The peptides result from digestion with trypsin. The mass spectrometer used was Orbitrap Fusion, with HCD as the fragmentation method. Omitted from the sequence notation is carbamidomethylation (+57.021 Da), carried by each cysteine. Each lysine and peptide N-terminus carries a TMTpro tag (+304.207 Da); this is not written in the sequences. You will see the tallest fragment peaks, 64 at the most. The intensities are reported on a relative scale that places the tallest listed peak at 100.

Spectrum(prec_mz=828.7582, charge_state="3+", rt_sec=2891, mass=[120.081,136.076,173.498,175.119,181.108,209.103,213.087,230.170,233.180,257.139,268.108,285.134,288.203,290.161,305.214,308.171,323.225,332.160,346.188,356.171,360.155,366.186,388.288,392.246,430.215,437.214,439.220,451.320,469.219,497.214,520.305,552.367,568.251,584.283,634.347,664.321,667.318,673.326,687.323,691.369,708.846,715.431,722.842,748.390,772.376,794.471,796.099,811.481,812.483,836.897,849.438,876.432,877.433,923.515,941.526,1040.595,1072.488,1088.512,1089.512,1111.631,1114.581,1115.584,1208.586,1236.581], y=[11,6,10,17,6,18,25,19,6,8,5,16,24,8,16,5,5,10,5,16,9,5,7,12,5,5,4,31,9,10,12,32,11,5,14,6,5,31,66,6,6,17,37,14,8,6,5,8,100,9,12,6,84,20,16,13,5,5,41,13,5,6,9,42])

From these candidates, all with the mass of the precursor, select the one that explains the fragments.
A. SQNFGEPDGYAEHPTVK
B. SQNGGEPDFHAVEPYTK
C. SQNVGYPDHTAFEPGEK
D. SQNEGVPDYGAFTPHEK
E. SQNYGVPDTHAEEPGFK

It's B: SQNGGEPDFHAVEPYTK. Looking at matched b and y ions, we get 5 for A, 19 for B, 5 for C, 4 for D and 4 for E.

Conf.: confident
Fragment matches:
812.48  y4
877.43  b6
687.32  b10(2+)
1236.58  b9
1089.51  b8
722.84  b11(2+)
552.37  y2
451.32  y1
213.09  internal PD
923.52  y5-18
209.10  internal HA
715.43  y3
941.53  y5
305.21  whole tag
356.17  internal FHA
285.13  internal FH
748.39  b5
634.35  b3
1040.60  y6
1111.63  y7
849.44  a6
392.25  b1
520.31  b2
120.08  immonium F
568.25  internal PDFHA
497.21  internal PDFH
360.16  internal PDF
836.90  b13(2+)
1208.59  a9
772.38  b12(2+)
257.14  internal FH-28
691.37  b4
136.08  immonium Y
181.11  internal HA-28
794.47  y4-18
437.21  internal HAVE
308.17  internal HAV
1072.49  b8-17
667.32  internal PDFHAV